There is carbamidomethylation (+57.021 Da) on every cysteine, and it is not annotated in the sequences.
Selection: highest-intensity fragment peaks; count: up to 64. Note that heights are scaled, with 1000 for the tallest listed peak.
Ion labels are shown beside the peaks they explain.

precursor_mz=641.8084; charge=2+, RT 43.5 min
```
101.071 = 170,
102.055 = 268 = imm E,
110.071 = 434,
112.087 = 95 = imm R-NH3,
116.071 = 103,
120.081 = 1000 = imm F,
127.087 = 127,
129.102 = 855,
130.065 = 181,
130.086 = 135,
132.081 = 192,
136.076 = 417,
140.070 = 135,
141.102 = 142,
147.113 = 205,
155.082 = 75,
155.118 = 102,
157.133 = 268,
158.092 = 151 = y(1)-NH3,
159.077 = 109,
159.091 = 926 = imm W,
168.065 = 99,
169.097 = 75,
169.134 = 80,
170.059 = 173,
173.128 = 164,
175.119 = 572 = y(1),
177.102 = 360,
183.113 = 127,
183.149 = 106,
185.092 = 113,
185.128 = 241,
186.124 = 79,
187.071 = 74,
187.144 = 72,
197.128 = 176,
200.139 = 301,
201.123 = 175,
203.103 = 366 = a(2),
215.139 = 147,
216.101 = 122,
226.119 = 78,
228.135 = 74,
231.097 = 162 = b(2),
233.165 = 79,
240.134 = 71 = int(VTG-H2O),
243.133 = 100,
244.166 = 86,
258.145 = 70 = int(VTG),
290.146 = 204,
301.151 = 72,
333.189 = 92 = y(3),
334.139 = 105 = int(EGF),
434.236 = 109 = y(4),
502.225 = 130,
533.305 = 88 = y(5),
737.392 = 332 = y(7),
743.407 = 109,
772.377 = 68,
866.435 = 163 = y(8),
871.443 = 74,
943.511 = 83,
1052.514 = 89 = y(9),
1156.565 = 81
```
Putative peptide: TEWEGFVTGTR [0.99]
Mods: none | Theoretical neutral mass: 1281.5990 Da | Observed mass: 1281.602 Da | Order not fixed by the main ion series: T1-E2, G5-F6, G9-T10

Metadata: The digest was prepared with trypsin. Fragmentation = HCD.